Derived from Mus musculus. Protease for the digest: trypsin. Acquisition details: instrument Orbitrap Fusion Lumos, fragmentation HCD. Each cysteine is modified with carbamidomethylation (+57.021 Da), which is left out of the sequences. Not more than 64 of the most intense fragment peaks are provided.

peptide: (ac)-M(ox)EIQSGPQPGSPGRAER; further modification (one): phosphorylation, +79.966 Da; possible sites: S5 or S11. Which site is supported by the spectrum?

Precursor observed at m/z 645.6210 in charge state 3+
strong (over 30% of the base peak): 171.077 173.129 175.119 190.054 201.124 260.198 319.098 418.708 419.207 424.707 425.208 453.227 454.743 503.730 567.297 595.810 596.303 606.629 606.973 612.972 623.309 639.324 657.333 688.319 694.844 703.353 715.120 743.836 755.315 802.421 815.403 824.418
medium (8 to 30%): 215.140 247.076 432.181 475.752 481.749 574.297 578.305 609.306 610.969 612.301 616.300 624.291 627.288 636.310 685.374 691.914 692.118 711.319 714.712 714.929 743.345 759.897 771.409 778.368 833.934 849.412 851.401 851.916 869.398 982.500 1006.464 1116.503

Modification site S11, peptide (ac)-M(ox)EIQSGPQPGS(ph)PGRAER. For y9 2+ at 503.730 and y9 at 1006.464, S11 gives a match and placement on S5 gives none.

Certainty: confident
Assigned peaks: 175.119 = y1 | 190.054 = b1 | 319.098 = b2 | 432.181 = b3 | 454.743 = y9-H3PO4 2+ | 503.730 = y9 2+ | 567.297 = y11-H3PO4 2+ | 595.810 = y12-H3PO4 2+ | 612.972 = precursor-H3PO4 3+ | 624.291 = precursor-CH4SO 3+ | 639.324 = y13-H3PO4 2+ | 685.374 = y6 | 688.319 = y13 2+ | 703.353 = y14-H3PO4 2+ | 743.345 = y14-H2O 2+ | 743.836 = y14-NH3 2+ | 759.897 = y15-H3PO4 2+ | 824.418 = y16-H3PO4 2+ | 1006.464 = y9 | 1116.503 = y10-H2O